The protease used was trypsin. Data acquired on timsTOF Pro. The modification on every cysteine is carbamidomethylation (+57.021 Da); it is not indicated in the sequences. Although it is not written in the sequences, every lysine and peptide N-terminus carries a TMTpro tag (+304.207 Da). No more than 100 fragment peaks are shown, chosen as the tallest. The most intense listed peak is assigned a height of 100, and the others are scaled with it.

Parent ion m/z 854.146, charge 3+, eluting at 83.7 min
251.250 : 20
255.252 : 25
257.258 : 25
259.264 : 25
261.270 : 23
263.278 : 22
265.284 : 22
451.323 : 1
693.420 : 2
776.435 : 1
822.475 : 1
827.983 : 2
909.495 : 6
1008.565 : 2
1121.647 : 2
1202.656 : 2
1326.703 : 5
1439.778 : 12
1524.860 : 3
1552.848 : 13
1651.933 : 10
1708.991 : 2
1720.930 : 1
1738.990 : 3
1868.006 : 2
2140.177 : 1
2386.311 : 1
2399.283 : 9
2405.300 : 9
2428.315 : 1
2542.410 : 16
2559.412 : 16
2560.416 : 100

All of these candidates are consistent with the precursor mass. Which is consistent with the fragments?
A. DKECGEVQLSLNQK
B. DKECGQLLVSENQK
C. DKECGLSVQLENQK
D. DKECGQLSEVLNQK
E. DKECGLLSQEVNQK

Which one? B, DKECGQLLVSENQK.

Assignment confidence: very high
Fragment assignments:
451.323 y1
693.420 y3
909.495 y5
1008.565 y6
1121.647 y7
1326.703 b6
1439.778 b7
1651.933 b9
1868.006 b11
2560.416 parent